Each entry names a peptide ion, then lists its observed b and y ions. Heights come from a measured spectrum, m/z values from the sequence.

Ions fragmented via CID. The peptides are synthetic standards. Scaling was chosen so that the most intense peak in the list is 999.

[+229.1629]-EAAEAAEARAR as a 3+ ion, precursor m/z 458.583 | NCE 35
175.119 80 y1
201.632 30 y3++
237.151 609 y4++
246.156 80 y2
301.672 30 y5++
337.191 40 y6++
359.213 60 b1
372.709 999 y7++
402.257 30 y3
430.250 70 b2
437.230 50 y8++
472.749 20 y9++
473.294 70 y4
501.287 170 b3
508.268 160 y10++
564.796 210 b9++
600.315 210 b10++
602.337 90 y5
630.330 579 b4
673.374 30 y6
701.367 210 b5
744.411 20 y7
772.404 90 b6
873.454 10 y8
901.446 170 b7

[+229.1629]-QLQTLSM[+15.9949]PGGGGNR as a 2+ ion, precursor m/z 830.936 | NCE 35
358.229 333 b1
471.313 333 b2
599.371 333 b3
614.300 999 y7
700.419 333 b4
813.503 666 b5
900.535 333 b6
1047.571 333 b7

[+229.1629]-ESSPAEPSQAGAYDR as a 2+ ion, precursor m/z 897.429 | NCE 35
359.213 140 b1
446.245 150 b2
453.209 10 y3
524.246 10 y4
533.277 300 b3
581.268 70 y5
582.768 10 y11++
630.330 20 b4
631.294 10 y12++
652.305 70 y6
674.810 10 y13++
701.367 190 b5
780.363 30 y7
830.409 939 b6
867.396 30 y8
927.462 10 b7
964.448 999 y9
1014.494 30 b8
1093.491 80 y10
1142.553 80 b9
1164.528 50 y11
1213.590 70 b10
1261.581 539 y12
1270.611 30 b11
1341.648 60 b12
1348.613 140 y13
1435.645 240 y14
1504.712 20 b13
1619.739 300 b14

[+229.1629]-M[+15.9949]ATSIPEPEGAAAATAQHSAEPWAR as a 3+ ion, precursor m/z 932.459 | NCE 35
477.233 143 y8++
529.288 928 y4
627.305 143 y11++
636.322 143 b4
658.331 214 y5
662.823 71 y12++
698.342 143 y13++
729.368 214 y6
733.860 143 y14++
749.406 999 b5
797.890 71 y16++
816.400 500 y7
953.459 428 y8
975.502 642 b7
990.488 143 b18++
1023.985 500 y20++
1034.004 143 b19++
1069.523 214 b20++
1081.517 357 y9
1124.043 71 y22++
1134.044 856 b21++
1152.554 214 y10
1174.567 71 y23++
1201.597 71 b9
1210.085 143 y24++
1253.602 357 y11
1275.610 71 b23++
1311.129 214 b24++
1324.639 214 y12
1395.676 143 y13
1466.714 71 y14